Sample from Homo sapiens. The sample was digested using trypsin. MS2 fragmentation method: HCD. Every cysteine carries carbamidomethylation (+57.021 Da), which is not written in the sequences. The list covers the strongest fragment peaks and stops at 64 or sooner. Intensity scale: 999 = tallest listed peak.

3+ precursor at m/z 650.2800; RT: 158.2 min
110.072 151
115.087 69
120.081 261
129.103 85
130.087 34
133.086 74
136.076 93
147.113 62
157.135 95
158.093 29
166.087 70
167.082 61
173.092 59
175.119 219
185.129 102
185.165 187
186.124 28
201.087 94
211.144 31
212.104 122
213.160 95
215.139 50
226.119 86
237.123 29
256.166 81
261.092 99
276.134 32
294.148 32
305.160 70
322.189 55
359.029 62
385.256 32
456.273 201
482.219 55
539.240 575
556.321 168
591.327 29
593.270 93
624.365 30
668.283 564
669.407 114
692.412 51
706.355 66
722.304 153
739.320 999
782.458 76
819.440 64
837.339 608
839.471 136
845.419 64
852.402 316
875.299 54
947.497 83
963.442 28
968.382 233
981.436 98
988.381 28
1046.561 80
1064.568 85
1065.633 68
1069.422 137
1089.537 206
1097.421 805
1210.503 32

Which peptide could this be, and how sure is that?
  GRSYEEDMEIAEGCFR	near certain, 99%

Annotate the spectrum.
  120.081 Imm-F
  136.076 Imm-Y
  157.135 int. IA-CO
  158.093 y1-NH3
  173.092 int. AE-CO
  175.119 y1
  185.129 int. IA
  201.087 int. AE
  261.092 int. ME
  305.160 y2-NH3
  322.189 y2
  482.219 y3
  539.240 y4
  593.270 b5
  668.283 y5
  722.304 b6
  739.320 y6
  837.339 b7
  852.402 y7
  963.442 y8-H2O
  968.382 b8
  1069.422 a9
  1097.421 b9
  1210.503 b10

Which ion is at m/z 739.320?
m/z 739.320 is assigned as y6, that is, the last 6 residues (AEGCFR), charge 1+.

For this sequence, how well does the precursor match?
The calculated value is m/z 650.2770, and the resulting error is +4.6 ppm.

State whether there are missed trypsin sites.
Number missed: 1, directly after R2.